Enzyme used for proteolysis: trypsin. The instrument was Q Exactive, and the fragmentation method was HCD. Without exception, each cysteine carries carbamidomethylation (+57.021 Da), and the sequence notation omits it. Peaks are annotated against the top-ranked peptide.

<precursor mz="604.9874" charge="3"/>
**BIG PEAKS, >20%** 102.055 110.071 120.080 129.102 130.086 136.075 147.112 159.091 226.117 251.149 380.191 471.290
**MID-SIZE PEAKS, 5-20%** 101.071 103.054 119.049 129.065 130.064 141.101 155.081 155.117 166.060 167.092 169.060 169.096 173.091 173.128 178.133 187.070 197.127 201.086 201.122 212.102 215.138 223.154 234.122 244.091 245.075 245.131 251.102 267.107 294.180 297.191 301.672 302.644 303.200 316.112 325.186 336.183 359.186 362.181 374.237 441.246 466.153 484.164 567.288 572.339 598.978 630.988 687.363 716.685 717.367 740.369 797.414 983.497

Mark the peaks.
147.112 = y1, 294.180 = y2, 441.246 = y3, 797.414 = y6, 983.497 = y7, 567.288 = y13(3+), 251.149 = b2, 380.191 = b3, 717.367 = b6, 359.186 = b6(2+), 129.102 = y1-H2O, 130.086 = y1-NH3, 362.181 = b3-H2O, 223.154 = a2, 598.978 = p-H2O(3+), 173.128 = int SL-CO, 201.122 = int SL, 244.091 = int DQ, 267.107 = int HE, 101.071 = Imm-Q, 102.055 = Imm-E, 110.071 = Imm-H, 120.080 = Imm-F, 159.091 = Imm-W

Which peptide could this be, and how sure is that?
LHELHSLWDQLFFK 0.99